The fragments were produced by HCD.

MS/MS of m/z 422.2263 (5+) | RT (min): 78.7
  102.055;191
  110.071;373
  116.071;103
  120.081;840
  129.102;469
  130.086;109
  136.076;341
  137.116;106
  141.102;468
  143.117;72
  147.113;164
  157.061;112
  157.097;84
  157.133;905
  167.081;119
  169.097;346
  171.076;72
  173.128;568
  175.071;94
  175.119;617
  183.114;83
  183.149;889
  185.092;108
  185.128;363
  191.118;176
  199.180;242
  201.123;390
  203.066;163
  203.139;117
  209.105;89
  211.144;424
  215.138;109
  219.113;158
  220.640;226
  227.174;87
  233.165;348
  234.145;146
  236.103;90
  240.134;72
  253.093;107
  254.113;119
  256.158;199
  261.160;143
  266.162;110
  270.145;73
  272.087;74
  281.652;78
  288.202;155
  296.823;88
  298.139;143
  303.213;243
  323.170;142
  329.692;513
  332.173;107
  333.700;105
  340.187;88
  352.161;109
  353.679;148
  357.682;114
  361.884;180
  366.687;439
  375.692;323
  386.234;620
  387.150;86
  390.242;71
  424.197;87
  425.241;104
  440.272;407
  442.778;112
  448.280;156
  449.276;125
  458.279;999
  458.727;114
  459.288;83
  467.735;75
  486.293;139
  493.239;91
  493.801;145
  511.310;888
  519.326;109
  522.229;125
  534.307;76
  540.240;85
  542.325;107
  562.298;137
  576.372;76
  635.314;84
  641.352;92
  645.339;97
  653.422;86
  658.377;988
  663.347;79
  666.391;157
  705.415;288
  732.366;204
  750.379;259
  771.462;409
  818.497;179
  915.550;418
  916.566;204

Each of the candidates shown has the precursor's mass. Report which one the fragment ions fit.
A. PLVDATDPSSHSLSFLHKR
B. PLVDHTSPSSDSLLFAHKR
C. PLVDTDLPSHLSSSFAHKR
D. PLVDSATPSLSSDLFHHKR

The peptide is PLVDHTSPSSDSLLFAHKR (B).

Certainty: almost certain
Marked peaks:
immonium H 110.071
immonium F 120.081
SS-H2O internal 157.061
SP-CO internal 157.097
SP-H2O internal 167.081
SL-CO internal 173.128
SS internal 175.071
y1 175.119
SL-H2O internal 183.114
a2 183.149
SP internal 185.092
FA-CO internal 191.118
LL-CO internal 199.180
SL internal 201.123
SD internal 203.066
AH internal 209.105
b2 211.144
FA internal 219.113
y3^2+ 220.640
LL internal 227.174
LF-CO internal 233.165
DH internal 253.093
y4^2+ 256.158
LF internal 261.160
HK internal 266.162
b5^2+ 281.652
y2 303.213
b6-H2O^2+ 323.170
y5^2+ 329.692
b6^2+ 332.173
VDH internal 352.161
b7-H2O^2+ 366.687
b7^2+ 375.692
y6^2+ 386.234
PSSD internal 387.150
b4 425.241
y3 440.272
y7^2+ 442.778
b9-H2O^2+ 458.727
b9^2+ 467.735
y8^2+ 486.293
y4 511.310
b5 562.298
y5-NH3 641.352
b6-H2O 645.339
y5 658.377
b6 663.347
b7-H2O 732.366
b7 750.379
y6 771.462